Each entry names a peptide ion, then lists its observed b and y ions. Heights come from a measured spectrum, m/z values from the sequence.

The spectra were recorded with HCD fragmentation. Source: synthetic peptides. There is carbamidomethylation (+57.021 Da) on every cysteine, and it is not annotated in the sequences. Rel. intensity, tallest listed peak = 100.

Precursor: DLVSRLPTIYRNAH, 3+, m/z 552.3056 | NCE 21
713.899		100 "y12 2+"
750.420		57 "b13 2+"
664.365		52 "y11 2+"
156.077		36 "y1"
229.118		35 "b2"
714.902		20 "b12 2+"
660.321		16 "y5"
486.257		9 "y8 2+"
684.404		8 "b6"
328.187		7 "b3"
882.504		5 "b8"
620.849		4 "y10 2+"
330.664		4 "y5 2+"

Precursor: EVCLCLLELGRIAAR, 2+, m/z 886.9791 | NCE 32
822.458		100 "y14 2+"
175.119		92 "y1"
772.924		55 "y13 2+"
389.149		54 "b3"
756.484		51 "y7"
1598.839		28 "b14"
430.277		24 "y4"
317.193		20 "y3"
885.526		19 "y8"
378.746		18 "y7 2+"
502.233		18 "b4"
775.348		17 "b6"
636.366		17 "y11 2+"
662.264		17 "b5"
692.908		15 "y12 2+"
998.611		13 "y9"
764.405		13 "b13 2+"
246.156		12 "y2"
1527.802		12 "b13"
1271.725		12 "y11"
643.400		12 "y6"
556.351		11 "y10 2+"
229.118		11 "b2"
1111.695		11 "y10"
1343.681		11 "b11"
1017.474		9 "b8"
1384.809		4 "y12"
1456.765		4 "b12"
499.809		4 "y9 2+"

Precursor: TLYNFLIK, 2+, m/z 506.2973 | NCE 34
797.456		100 "y6"
215.139		36 "b2"
147.113		34 "y1"
634.392		22 "y5"
260.197		19 "y2"
520.349		13 "y4"
373.281		11 "y3"
910.540		10 "y7"